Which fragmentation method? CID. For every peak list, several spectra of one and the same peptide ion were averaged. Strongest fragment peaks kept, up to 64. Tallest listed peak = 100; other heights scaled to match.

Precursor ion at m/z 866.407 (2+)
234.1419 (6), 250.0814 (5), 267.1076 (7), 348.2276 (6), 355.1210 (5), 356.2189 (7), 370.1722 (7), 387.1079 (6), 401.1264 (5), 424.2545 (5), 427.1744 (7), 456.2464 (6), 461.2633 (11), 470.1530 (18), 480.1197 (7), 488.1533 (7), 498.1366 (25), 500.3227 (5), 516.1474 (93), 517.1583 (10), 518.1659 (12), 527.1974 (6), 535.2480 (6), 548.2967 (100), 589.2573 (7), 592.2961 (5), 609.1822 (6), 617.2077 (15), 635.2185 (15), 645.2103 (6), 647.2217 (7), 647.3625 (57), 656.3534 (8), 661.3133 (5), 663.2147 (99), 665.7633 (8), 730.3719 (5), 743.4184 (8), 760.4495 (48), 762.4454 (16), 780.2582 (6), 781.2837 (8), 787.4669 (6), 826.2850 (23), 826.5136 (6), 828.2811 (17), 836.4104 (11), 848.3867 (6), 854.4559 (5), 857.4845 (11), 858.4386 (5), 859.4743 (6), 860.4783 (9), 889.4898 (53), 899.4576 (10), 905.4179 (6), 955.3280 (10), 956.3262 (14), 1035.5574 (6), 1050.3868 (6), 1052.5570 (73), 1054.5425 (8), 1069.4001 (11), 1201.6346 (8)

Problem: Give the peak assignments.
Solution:
y2: 234.1419
y4: 461.2633
y5: 548.2967
y6: 647.3625
y7: 760.4495
y8: 889.4898
y9: 1052.5570
y7-NH3: 743.4184
b4-NH3: 401.1264
b5-NH3: 516.1474
b6-NH3: 663.2147
b7-NH3: 826.2850
b8-NH3: 955.3280
b5-NH3 iso1: 517.1583

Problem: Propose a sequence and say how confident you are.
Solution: QSSDDFYELVSNISK - 99%

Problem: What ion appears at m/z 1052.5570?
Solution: m/z 1052.5570 is assigned as y9, that is, the last 9 residues (YELVSNISK), charge 1+.

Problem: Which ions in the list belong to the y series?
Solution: y2, y4, y5, y6, y7, y8 and y9.

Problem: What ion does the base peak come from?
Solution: Identity of m/z 548.2967: y5 - the last 5 residues (SNISK), charge 1+.